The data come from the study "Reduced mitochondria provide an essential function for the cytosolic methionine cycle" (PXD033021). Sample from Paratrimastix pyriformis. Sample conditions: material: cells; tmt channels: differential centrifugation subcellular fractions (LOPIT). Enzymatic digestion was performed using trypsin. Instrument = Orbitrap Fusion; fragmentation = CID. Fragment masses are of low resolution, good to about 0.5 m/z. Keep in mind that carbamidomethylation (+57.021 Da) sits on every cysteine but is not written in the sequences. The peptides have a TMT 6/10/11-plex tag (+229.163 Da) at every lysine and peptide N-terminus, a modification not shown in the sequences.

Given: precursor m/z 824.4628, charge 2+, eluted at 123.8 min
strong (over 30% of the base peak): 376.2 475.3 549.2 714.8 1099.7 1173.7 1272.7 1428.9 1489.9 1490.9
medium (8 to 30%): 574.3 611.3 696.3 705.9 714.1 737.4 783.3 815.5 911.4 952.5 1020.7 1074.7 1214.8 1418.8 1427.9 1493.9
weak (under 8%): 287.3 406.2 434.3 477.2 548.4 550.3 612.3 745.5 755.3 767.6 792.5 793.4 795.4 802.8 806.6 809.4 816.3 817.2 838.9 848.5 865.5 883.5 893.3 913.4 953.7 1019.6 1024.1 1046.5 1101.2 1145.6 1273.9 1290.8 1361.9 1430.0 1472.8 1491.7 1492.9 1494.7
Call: GFDFSQYVVK
Confidence: 99%
Competing matches: none in contention
Elemental formula: C73[13C]8H120N14[15N]2O20 | Calculated monoisotopic mass: 1646.9074 Da | Bond coverage: 9 of 9 | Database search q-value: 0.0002 | From protein: Multidrug resistance-associated protein 9 (PAPYR_10081, A0ABQ8U9G3) | Residues: 651-660 | Observed mass: 1646.911 Da | Order not shown by the fragments: none
Ion assignments: 376.2 = y1; 475.3 = y2; 574.3 = y3; 737.4 = y4; 865.5 = y5; 952.5 = y6; 1099.7 = y7; 1214.8 = y8; 1361.9 = y9; 287.3 = b1; 434.3 = b2; 549.2 = b3; 696.3 = b4; 783.3 = b5; 911.4 = b6; 1173.7 = b8; 1272.7 = b9; 848.5 = y5-NH3; 406.2 = a2; 755.3 = a5; 883.5 = a6; 1046.5 = a7; 1145.6 = a8; 815.5 = p-H2O(2+); 953.7 = y6 M+1; 1273.9 = b9 M+1